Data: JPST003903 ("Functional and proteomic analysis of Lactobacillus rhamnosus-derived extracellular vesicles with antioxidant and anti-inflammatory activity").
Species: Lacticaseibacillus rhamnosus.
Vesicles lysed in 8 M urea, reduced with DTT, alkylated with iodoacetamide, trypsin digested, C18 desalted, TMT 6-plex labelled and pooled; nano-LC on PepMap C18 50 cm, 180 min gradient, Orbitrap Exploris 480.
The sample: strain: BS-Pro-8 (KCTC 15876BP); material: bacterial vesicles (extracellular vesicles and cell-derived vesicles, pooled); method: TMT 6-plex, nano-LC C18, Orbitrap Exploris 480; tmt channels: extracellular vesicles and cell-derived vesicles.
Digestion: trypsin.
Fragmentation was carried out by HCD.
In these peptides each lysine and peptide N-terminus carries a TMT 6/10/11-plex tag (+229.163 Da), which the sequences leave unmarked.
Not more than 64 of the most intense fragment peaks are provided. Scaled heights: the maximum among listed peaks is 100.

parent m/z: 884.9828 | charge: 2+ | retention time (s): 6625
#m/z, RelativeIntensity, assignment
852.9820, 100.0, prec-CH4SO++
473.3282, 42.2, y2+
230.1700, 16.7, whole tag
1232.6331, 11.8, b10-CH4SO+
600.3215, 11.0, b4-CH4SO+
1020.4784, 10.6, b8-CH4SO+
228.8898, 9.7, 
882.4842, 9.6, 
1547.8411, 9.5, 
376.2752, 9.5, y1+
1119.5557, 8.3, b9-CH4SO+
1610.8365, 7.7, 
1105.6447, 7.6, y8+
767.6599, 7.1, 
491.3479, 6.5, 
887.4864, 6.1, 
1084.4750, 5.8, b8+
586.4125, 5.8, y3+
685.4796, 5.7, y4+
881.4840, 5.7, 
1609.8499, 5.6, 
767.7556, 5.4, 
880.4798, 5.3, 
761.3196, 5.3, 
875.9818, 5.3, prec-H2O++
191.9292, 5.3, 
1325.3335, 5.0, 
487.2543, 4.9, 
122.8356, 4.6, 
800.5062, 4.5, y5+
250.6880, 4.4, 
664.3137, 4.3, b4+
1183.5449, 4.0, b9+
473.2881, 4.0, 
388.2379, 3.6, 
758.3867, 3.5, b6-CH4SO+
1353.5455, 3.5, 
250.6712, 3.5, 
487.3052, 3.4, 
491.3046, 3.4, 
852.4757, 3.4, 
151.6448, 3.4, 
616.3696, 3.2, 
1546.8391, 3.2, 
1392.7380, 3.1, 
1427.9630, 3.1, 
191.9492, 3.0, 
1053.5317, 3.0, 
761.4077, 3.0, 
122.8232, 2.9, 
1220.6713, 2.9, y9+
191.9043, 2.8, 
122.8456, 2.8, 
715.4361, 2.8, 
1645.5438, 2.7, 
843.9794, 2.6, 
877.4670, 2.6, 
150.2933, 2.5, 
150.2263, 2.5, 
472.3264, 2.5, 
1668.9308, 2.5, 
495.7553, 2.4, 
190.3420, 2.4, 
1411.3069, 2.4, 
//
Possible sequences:
#1 M(ox)ATDGTFDVLPK: 0.99
Mods: oxidation on M1; Calculated mass: 1767.9483 Da; Precursor mass error: +1.6 ppm; Protein: Small ribosomal subunit protein uS2 (rpsB, A0A2A5L7A9); Protein's organism: Lacticaseibacillus rhamnosus; Measured neutral mass: 1767.951 Da